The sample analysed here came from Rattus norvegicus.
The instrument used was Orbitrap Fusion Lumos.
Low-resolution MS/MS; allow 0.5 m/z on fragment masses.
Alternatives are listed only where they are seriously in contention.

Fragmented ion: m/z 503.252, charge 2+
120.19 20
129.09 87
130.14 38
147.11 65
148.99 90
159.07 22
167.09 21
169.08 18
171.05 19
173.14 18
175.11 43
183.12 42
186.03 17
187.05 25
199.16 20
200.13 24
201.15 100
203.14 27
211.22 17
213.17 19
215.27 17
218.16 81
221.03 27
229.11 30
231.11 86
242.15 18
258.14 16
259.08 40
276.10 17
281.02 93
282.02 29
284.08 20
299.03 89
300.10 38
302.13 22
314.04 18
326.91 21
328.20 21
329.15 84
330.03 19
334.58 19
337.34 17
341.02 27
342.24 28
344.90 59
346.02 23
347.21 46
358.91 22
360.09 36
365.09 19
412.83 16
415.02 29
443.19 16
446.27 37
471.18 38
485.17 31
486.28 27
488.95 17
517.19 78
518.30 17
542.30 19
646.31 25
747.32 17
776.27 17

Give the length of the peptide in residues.
9 residues in total.

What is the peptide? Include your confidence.
(-18.01)-EFTEAVEAK (0.99)

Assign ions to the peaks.
y1 = 147.11, y2 = 218.16, y3 = 347.21, y4 = 446.27, y5 = 517.19, y6 = 646.31, y7 = 747.32, b2 = 259.08, b3 = 360.09, y1-H2O = 129.09, y2-H2O = 200.13, b3-H2O = 342.24, b4-H2O = 471.18, b5-H2O = 542.30, a2 = 231.11, immonium F = 120.19, y5 isotope = 518.30

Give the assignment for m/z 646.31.
You are looking at y6 at m/z 646.31, which corresponds to the last 6 residues (EAVEAK), charge 1+.